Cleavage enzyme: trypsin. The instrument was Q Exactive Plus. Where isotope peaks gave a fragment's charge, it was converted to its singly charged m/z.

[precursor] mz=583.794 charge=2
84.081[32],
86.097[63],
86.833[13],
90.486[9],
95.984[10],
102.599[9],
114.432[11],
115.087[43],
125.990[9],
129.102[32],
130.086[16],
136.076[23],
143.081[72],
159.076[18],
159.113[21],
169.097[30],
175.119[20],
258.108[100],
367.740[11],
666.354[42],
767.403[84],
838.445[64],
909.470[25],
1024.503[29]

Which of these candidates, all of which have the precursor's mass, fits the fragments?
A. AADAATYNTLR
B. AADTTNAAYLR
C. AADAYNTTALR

Candidate A: AADAATYNTLR.

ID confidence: 99%
Labelled peaks: 175.119 y1+, 666.354 y5+, 767.403 y6+, 838.445 y7+, 909.470 y8+, 1024.503 y9+, 143.081 b2+, 258.108 b3+, 115.087 a2+, 86.097 imm L/I, 136.076 imm Y